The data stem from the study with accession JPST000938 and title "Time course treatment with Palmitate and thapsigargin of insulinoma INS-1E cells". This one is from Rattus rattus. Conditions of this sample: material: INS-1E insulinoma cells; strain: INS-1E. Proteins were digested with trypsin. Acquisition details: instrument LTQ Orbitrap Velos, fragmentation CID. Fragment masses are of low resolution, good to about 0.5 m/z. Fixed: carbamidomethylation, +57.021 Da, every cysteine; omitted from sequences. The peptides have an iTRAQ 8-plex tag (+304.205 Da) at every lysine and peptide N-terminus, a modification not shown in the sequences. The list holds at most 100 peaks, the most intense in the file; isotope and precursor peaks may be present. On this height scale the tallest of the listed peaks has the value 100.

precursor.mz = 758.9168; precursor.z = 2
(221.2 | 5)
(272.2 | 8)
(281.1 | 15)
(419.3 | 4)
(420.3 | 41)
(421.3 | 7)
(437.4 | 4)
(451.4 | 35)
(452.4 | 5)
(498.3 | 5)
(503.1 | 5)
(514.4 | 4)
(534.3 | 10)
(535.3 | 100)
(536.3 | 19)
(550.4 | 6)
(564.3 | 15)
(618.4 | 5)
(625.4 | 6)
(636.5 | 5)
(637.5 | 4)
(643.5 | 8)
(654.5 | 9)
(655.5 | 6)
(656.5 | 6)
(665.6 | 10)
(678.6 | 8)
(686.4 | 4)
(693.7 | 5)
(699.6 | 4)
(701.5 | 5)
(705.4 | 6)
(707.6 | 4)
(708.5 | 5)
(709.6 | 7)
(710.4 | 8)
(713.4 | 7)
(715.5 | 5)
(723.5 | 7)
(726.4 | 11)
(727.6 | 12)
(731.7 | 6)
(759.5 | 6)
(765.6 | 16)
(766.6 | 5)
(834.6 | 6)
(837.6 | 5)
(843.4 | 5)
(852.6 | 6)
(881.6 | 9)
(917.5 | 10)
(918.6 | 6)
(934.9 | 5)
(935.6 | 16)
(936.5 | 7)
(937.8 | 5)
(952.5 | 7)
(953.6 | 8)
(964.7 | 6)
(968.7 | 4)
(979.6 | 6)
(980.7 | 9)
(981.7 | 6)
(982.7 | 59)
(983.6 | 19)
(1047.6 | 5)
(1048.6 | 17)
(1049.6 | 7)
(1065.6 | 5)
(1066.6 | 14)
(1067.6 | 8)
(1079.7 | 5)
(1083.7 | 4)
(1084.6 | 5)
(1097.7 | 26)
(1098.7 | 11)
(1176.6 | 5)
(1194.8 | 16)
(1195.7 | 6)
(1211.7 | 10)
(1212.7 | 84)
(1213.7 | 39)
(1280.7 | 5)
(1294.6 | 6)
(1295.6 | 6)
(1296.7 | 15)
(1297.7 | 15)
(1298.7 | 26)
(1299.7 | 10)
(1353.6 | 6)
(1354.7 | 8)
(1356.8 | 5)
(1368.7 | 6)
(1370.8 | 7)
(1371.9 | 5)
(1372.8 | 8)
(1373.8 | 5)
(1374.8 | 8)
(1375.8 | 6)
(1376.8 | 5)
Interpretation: DDTESTLK (confidence 99%)
Modifications: only the fixed ones; Calculated mass: 1515.8242 Da; Error: -3.4 ppm; Intensity explained: 42%; Bonds covered: 7 of 7; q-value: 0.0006; Source protein: Symplekin scaffold protein (Sympk, A0A0G2K1E5); Residues the ladder does not order: none
Fragment ions: b1 = 420.3, b1 isotope = 421.3, y1 = 451.4, y1 isotope = 452.4, b2 = 535.3, b2 isotope = 536.3, b3-H2O = 618.4, b3 = 636.5, y3 = 665.6, b4 = 765.6, b4 isotope = 766.6, b5 = 852.6, y5 = 881.6, b6-H2O = 935.6, b6-H2O isotope = 936.5, b6 = 953.6, y6-H2O = 964.7, y6 = 982.7, y6 isotope = 983.6, b7-H2O = 1048.6, b7-H2O isotope = 1049.6, b7 = 1066.6, b7 isotope = 1067.6, y7-H2O = 1079.7, y7 = 1097.7, y7 isotope = 1098.7